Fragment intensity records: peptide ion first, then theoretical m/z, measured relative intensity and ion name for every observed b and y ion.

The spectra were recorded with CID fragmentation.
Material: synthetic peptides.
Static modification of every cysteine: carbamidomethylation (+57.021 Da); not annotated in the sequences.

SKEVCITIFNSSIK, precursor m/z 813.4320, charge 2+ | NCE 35
```text
260.197|1 <y2>
345.177|16 <b3>
347.229|5 <y3>
404.732|1 <y7++>
434.261|9 <y4>
444.245|26 <b4>
455.256|1 <y8++>
466.250|1 <b8++>
548.304|21 <y5>
591.813|3 <y10++>
596.805|1 <b10++>
604.276|17 <b5>
640.321|3 <b11++>
641.347|3 <y11++>
683.837|3 <b12++>
695.372|57 <y6>
717.360|47 <b6>
740.379|2 <b13++>
808.456|12 <y7>
818.408|2 <b7>
909.504|100 <y8>
931.492|25 <b8>
1022.588|47 <y9>
1078.560|12 <b9>
1182.619|91 <y10>
1192.603|6 <b10>
1279.635|4 <b11>
1281.687|50 <y11>
1366.667|2 <b12>
1410.730|41 <y12>
1479.751|6 <b13>
```

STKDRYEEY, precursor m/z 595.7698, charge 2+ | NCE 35
```text
182.081|7 <y1>
189.087|4 <b2>
294.659|1 <b5++>
311.124|5 <y2>
317.182|2 <b3>
376.190|2 <b6++>
380.169|1 <y5++>
432.209|21 <b4>
437.682|1 <y6++>
440.166|1 <y3>
440.712|12 <b7++>
501.730|78 <y7++>
505.233|100 <b8++>
552.254|15 <y8++>
588.310|10 <b5>
603.230|1 <y4>
751.373|10 <b6>
759.331|28 <y5>
874.358|39 <y6>
880.416|50 <b7>
1002.453|18 <y7>
1009.458|17 <b8>
1103.500|1 <y8>
```

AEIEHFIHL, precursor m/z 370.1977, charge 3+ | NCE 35
```text
132.102|1 <y1>
201.087|13 <b2>
265.160|1 <y4++>
269.161|1 <y2>
290.640|1 <b5++>
314.171|1 <b3>
333.690|3 <y5++>
364.174|5 <b6++>
382.245|1 <y3>
398.211|6 <y6++>
443.214|1 <b4>
454.753|100 <y7++>
489.246|3 <b8++>
519.274|16 <y8++>
529.313|1 <y4>
580.273|1 <b5>
666.372|1 <y5>
795.415|1 <y6>
840.425|1 <b7>
```

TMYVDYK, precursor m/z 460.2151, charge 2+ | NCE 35
```text
147.113|1 <y1>
233.095|22 <b2>
310.176|19 <y2>
344.171|1 <y5++>
396.159|5 <b3>
409.691|2 <y6++>
425.203|2 <y3>
495.227|2 <b4>
524.271|7 <y4>
610.254|14 <b5>
687.335|100 <y5>
773.317|1 <b6>
818.375|2 <y6>
```

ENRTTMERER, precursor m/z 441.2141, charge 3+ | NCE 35
```text
152.584|1 <y2++>
175.119|52 <y1>
200.601|5 <b3++>
230.635|38 <y3++>
244.093|4 <b2>
251.124|2 <b4++>
295.156|10 <y4++>
304.162|16 <y2>
360.677|34 <y5++>
367.169|20 <b6++>
400.194|33 <b3>
411.200|59 <y6++>
460.263|5 <y3>
461.724|60 <y7++>
501.242|24 <b4>
509.740|43 <b8++>
574.262|100 <b9++>
589.305|24 <y4>
596.796|32 <y9++>
602.289|8 <b5>
720.346|2 <y5>
733.330|6 <b6>
862.372|8 <b7>
1018.473|1 <b8>
```

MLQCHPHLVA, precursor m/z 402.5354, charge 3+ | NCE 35
```text
189.123|7 <y2>
245.132|9 <b2>
268.663|1 <y5++>
302.207|1 <y3>
335.644|5 <b5++>
337.193|1 <y6++>
373.190|51 <b3>
384.170|32 <b6++>
417.208|4 <y7++>
439.266|2 <y4>
452.699|11 <b7++>
481.237|23 <y8++>
533.221|1 <b4>
536.319|5 <y5>
537.779|57 <y9++>
558.776|100 <b9++>
670.280|2 <b5>
673.378|1 <y6>
833.409|1 <y7>
904.392|1 <b7>
```

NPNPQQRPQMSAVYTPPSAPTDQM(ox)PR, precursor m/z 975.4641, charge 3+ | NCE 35
```text
274.136|1 <y4++>
326.146|1 <b3>
418.212|1 <b7++>
419.207|1 <y3>
423.199|1 <b4>
430.700|1 <y7++>
466.219|1 <y8++>
547.266|7 <y4>
551.257|1 <b5>
558.261|4 <y10++>
606.788|90 <y11++>
639.804|1 <b11++>
657.311|9 <y12++>
662.293|2 <y5>
675.323|8 <b12++>
679.316|1 <b6>
724.857|20 <b13++>
738.843|1 <y13++>
763.340|1 <y6>
788.377|2 <y14++>
806.388|27 <b14++>
823.896|1 <y15++>
835.417|6 <b7>
856.912|100 <b15++>
860.393|23 <y7>
867.412|3 <y16++>
905.439|8 <b16++>
931.430|10 <y8>
932.470|7 <b8>
996.961|1 <y18++>
997.481|3 <b18++>
1018.462|4 <y9>
1033.000|20 <b19++>
1045.488|3 <y19++>
1060.528|1 <b9>
1081.526|1 <b20++>
1115.515|14 <y10>
1123.538|3 <y20++>
1132.050|1 <b21++>
1187.568|1 <y21++>
1189.563|3 <b22++>
1191.569|1 <b10>
1212.568|96 <y11>
1251.597|1 <y22++>
1253.593|1 <b23++>
1278.601|1 <b11>
1300.123|15 <y23++>
1313.615|15 <y12>
1327.110|1 <b24++>
1349.638|3 <b12>
1357.145|1 <y24++>
1375.637|1 <b25++>
1405.671|1 <y25++>
1448.706|4 <b13>
1476.679|9 <y13>
1575.747|1 <y14>
1611.770|4 <b14>
1646.784|1 <y15>
1712.817|24 <b15>
1733.816|1 <y16>
```

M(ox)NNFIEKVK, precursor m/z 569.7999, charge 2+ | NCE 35
```text
246.181|34 <y2>
252.163|1 <y4++>
262.086|25 <b2>
374.276|43 <y3>
376.129|23 <b3>
382.239|1 <y6++>
439.261|14 <y7++>
447.213|1 <b7++>
496.282|21 <y8++>
503.319|54 <y4>
523.197|42 <b4>
616.403|61 <y5>
636.281|21 <b5>
763.471|58 <y6>
765.324|37 <b6>
877.514|63 <y7>
893.419|20 <b7>
991.557|18 <y8>
992.487|100 <b8>
```

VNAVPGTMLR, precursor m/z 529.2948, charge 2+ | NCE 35
```text
175.119|1 <y1>
214.119|5 <b2>
285.156|22 <b3>
288.203|1 <y2>
289.160|1 <y5++>
337.686|1 <y6++>
384.224|45 <b4>
387.221|2 <y7++>
419.243|1 <y3>
422.739|1 <y8++>
479.761|3 <y9++>
481.277|1 <b5>
520.291|48 <y4>
538.298|1 <b6>
577.313|2 <y5>
639.346|2 <b7>
674.365|100 <y6>
770.387|1 <b8>
773.434|8 <y7>
844.471|9 <y8>
883.471|1 <b9>
958.514|1 <y9>
```

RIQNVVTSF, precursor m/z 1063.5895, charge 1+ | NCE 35
```text
398.251|19 <b3>
453.234|6 <y4>
512.294|35 <b4>
552.303|10 <y5>
611.362|25 <b5>
666.346|5 <y6>
710.431|29 <b6>
794.404|32 <y7>
811.478|27 <b7>
898.510|100 <b8>
907.488|1 <y8>
```